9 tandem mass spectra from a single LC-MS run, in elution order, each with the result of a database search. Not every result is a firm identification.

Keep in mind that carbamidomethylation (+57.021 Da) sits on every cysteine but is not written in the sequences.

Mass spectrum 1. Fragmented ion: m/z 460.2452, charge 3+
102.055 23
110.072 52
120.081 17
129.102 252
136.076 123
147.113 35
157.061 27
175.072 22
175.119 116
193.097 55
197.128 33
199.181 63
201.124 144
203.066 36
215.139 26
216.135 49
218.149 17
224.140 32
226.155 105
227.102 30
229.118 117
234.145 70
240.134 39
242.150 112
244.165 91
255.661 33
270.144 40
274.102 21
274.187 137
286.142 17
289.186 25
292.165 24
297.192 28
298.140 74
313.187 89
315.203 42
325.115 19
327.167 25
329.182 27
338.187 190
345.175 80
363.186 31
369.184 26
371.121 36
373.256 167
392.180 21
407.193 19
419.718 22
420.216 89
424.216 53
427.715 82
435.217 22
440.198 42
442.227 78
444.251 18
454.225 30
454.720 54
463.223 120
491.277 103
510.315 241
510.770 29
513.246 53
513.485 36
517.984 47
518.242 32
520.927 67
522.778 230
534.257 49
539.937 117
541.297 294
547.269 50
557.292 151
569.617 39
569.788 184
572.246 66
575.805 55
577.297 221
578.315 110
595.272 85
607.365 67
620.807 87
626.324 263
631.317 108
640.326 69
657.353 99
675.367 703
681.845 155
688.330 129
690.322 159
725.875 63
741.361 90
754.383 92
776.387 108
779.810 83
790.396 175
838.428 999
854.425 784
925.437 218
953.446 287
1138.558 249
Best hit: no reliable match

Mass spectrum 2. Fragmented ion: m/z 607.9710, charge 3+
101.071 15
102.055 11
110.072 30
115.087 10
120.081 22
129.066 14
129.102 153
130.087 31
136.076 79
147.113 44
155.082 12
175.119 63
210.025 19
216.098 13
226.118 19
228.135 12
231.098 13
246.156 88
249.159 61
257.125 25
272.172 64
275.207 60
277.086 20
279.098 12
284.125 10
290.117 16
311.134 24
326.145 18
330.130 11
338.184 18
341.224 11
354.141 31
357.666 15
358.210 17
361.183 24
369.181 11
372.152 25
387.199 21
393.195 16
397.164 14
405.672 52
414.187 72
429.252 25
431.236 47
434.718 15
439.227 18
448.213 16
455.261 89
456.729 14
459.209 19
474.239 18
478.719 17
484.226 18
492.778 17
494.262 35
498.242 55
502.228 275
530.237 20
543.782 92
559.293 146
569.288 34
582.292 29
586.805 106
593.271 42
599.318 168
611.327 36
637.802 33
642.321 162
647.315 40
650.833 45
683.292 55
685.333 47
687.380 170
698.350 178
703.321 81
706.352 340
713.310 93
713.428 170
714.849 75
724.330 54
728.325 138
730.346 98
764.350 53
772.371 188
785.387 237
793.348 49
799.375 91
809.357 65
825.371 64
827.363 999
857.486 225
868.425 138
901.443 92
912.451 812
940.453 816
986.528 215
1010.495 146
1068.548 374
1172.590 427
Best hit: IYDQQGEEGLKQANAR with an M+2 precursor
Match confidence: secure
Labelled peaks: 175.119 -> y1, 246.156 -> y2, 431.236 -> y4, 559.293 -> y5, 687.380 -> y6, 857.486 -> y8, 429.252 -> y8(2+), 986.528 -> y9, 1172.590 -> y11, 586.805 -> y11(2+), 650.833 -> y12(2+), 772.371 -> y14(2+), 642.321 -> y12-17(2+), 706.352 -> y13-17(2+), 502.228 -> b4-18, 249.159 -> a2, 257.125 -> internal-ANA, 372.152 -> internal-DQQ, 101.071 -> imm. Q, 102.055 -> imm. E, 136.076 -> imm. Y

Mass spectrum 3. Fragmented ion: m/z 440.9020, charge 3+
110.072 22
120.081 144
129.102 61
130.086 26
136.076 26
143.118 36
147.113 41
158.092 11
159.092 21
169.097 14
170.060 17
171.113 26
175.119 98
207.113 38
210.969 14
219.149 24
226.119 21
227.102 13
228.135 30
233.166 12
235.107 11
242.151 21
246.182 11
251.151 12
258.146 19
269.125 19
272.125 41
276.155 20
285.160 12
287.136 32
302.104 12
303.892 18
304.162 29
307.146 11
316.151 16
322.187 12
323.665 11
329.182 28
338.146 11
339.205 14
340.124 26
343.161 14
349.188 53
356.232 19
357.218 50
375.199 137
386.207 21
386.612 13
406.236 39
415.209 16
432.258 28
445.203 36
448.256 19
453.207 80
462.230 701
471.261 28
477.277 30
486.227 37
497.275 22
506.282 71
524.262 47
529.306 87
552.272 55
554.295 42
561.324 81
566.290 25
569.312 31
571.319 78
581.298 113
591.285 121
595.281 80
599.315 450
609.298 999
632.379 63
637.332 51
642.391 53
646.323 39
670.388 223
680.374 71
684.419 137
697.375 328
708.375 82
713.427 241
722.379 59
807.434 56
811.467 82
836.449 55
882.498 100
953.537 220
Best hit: KNLN[Deamidated]GAIFSAER
Match confidence: favoured
Other candidates: KN[Deamidated]LNGAIFSAER, outside chance
These differ only in where the modification sits.
Labelled peaks for the first candidate: 175.119 -> y1, 304.162 -> y2, 375.199 -> y3, 462.230 -> y4, 609.298 -> y5, 722.379 -> y6, 356.232 -> b3, 471.261 -> b4, 599.315 -> b6, 158.092 -> y1-17, 287.136 -> y2-17, 445.203 -> y4-17, 591.285 -> y5-18, 226.119 -> b2-17, 339.205 -> b3-17, 581.298 -> b6-18, 571.319 -> a6, 207.113 -> internal-FS-28, 228.135 -> internal-NL, 235.107 -> internal-FS, 242.151 -> internal-GAI, 343.161 -> internal-NLN[Deamidated], 120.081 -> imm. F

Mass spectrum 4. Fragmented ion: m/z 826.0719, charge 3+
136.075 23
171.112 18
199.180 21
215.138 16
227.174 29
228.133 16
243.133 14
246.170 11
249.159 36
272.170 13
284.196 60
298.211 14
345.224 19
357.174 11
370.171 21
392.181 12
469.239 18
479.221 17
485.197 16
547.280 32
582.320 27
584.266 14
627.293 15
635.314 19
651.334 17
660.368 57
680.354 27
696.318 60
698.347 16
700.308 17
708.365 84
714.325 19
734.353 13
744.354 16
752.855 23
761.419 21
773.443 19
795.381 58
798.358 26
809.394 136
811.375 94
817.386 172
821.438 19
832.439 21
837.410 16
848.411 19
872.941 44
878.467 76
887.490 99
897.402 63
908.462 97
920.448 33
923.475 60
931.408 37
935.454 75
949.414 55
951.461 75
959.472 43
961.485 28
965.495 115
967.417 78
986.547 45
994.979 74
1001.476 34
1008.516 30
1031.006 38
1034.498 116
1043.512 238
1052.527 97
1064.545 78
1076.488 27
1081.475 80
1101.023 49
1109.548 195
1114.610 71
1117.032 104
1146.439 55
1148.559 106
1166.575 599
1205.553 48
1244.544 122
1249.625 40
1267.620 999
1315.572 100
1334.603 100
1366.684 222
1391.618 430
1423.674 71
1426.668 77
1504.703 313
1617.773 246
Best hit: LEGDGSATANDSDKQVNLLSDLGR with an M+1 precursor
Match confidence: probable
Labelled peaks: 345.224 -> y3, 547.280 -> y5, 660.368 -> y6, 773.443 -> y7, 887.490 -> y8, 986.547 -> y9, 1114.610 -> y10, 837.410 -> y15(2+), 872.941 -> y16(2+), 923.475 -> y17(2+), 1031.006 -> y20(2+), 1117.032 -> y22(2+), 243.133 -> b2, 215.138 -> a2

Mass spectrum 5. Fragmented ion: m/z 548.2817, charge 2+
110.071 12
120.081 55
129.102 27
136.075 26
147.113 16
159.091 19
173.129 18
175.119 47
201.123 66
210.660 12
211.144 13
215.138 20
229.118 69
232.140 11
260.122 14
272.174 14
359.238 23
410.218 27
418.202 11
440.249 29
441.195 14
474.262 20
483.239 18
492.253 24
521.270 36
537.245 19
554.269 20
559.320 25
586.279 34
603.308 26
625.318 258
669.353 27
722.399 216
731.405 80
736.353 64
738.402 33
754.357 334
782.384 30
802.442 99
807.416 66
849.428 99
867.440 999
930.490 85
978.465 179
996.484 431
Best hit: VEIEAIASLE and a sodium ion in place of a proton (+21.982 Da), position not fixed by the fragments
Match confidence: probable
Labelled peaks: 441.195 -> y4, 625.318 -> y6, 754.357 -> y7, 867.440 -> y8, 996.484 -> y9, 229.118 -> b2, 736.353 -> y7-18, 849.428 -> y8-18, 978.465 -> y9-18, 201.123 -> a2

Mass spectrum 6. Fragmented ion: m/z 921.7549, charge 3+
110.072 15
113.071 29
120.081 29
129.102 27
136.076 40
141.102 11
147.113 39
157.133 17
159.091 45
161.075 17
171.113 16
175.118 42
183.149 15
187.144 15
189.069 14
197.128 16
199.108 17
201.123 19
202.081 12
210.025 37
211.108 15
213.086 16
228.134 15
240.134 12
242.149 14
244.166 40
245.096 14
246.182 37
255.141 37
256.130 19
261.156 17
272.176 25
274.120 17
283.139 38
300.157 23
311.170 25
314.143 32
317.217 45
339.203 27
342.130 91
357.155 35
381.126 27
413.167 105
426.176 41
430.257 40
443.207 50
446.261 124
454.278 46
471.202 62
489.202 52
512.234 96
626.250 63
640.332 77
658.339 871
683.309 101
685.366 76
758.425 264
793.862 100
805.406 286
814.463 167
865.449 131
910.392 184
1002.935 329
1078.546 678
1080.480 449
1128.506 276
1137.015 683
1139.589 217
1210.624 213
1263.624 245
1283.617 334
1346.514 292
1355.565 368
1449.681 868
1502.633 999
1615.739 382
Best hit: GMGGSVLGVWCAHGEGQCLFPDEAVK with an M+2 precursor
Match confidence: probable
Labelled peaks: 147.113 -> y1, 246.182 -> y2, 317.217 -> y3, 446.261 -> y4, 658.339 -> y6, 805.406 -> y7, 1263.624 -> y11, 1449.681 -> y13, 793.862 -> y14(2+), 1080.480 -> y19(2+), 1137.015 -> y20(2+), 189.069 -> b2, 129.102 -> y1-18, 640.332 -> y6-18, 1128.506 -> y20-17(2+), 471.202 -> b6-18, 161.075 -> a2, 171.113 -> internal-LG, 202.081 -> internal-GGS, 213.086 -> internal-PD, 274.120 -> internal-CL, 300.157 -> internal-EAV, 342.130 -> internal-PDE, 413.167 -> internal-PDEA, 512.234 -> internal-PDEAV, 110.072 -> imm. H, 120.081 -> imm. F, 159.091 -> imm. W

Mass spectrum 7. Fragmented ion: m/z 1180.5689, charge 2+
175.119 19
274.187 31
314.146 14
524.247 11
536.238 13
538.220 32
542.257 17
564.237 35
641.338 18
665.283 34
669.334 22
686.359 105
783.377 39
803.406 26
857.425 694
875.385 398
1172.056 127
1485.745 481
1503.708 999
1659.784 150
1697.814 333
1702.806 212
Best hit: GQQVEVPDIWLTDGNPWEVR + a sodium ion in place of a proton (+21.982 Da) (site open)
Match confidence: uncertain
Labelled peaks: 175.119 -> y1, 274.187 -> y2, 686.359 -> y5, 857.425 -> y7, 1485.745 -> y12, 1697.814 -> y14, 314.146 -> b3, 564.237 -> b5, 875.385 -> b8, 1503.708 -> b13, 669.334 -> y5-17, 783.377 -> y6-17, 1172.056 -> precursor-17(2+)

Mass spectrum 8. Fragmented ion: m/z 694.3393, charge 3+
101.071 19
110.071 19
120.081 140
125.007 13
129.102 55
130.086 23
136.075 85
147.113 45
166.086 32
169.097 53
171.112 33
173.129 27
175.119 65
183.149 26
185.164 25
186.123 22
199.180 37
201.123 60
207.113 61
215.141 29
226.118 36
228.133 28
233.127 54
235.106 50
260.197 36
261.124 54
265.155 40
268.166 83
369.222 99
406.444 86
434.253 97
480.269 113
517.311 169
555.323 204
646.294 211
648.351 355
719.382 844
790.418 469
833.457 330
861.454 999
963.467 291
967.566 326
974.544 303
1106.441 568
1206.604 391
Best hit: SFQLEDEDAALAAAMAASLR with an M+1 precursor
Match confidence: probable
Labelled peaks: 175.119 -> y1, 517.311 -> y5, 648.351 -> y6, 719.382 -> y7, 790.418 -> y8, 861.454 -> y9, 974.544 -> y10, 235.106 -> b2, 207.113 -> a2, 173.129 -> internal-SL-28, 201.123 -> internal-SL, 101.071 -> imm. Q, 120.081 -> imm. F

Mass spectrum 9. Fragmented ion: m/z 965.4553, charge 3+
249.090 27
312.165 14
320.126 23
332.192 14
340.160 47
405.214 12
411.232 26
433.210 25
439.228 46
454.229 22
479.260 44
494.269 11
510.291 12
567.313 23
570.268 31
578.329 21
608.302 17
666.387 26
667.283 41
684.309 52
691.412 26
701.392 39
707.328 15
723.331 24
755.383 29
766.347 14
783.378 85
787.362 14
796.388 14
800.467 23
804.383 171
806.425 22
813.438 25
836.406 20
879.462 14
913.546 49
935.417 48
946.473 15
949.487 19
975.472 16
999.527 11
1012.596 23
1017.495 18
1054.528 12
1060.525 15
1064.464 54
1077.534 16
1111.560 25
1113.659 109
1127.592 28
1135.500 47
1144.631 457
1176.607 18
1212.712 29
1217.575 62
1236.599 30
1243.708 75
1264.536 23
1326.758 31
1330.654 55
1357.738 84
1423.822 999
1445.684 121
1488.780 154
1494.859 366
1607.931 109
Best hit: DIAEADFGRLELDLAEAEMPGLMACR with an M+1 precursor
Match confidence: probable
Labelled peaks: 707.328 -> y6, 804.383 -> y7, 935.417 -> y8, 1064.464 -> y9, 1135.500 -> y10, 1264.536 -> y11, 1217.575 -> b11, 1330.654 -> b12, 1445.684 -> b13, 787.362 -> y7-17

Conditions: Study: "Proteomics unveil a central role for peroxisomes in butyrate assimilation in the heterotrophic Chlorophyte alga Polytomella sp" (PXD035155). Biological source: Polytomella sp. SAG 198.80. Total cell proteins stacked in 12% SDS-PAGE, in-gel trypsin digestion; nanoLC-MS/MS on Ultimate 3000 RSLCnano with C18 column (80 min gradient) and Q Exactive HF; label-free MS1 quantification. Sample details: strain: SAG 198.80; material: cells; medium: HBP medium with butyrate (1 gC/L); time: exponential growth phase. Proteins were proteolysed with trypsin. These spectra were measured on Q Exactive HF.